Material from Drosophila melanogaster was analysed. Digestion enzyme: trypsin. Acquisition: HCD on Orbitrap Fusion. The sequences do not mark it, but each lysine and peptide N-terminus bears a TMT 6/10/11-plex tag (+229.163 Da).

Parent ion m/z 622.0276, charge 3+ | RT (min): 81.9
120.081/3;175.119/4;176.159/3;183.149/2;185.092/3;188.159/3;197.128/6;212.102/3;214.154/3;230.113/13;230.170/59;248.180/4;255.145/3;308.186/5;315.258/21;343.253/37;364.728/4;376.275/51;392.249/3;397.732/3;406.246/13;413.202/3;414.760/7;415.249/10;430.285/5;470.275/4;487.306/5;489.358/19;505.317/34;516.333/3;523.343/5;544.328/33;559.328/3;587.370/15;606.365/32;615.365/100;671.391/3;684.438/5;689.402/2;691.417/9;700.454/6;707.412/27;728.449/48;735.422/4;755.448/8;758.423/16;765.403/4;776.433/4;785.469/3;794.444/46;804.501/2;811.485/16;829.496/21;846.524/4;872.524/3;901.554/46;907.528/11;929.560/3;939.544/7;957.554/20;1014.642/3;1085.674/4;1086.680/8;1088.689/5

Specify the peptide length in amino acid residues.
The peptide is 13 residues long.

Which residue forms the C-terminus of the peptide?
Lysine (K)

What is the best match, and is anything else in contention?
1) ISNALTQLSTTEK (0.99)

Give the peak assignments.
212.102 = int TQ-H2O, 230.113 = int TQ, 230.170 = cleaved tag, 315.258 = a1, 343.253 = b1, 376.275 = y1, 430.285 = b2, 487.306 = y2-H2O, 505.317 = y2, 516.333 = a3, 544.328 = b3, 587.370 = a4, 606.365 = y3, 615.365 = b4, 689.402 = y4-H2O, 700.454 = a5, 707.412 = y4, 728.449 = b5, 776.433 = y5-H2O, 794.444 = y5, 811.485 = b6-H2O, 829.496 = b6, 907.528 = y6, 929.560 = a7, 939.544 = b7-H2O, 957.554 = b7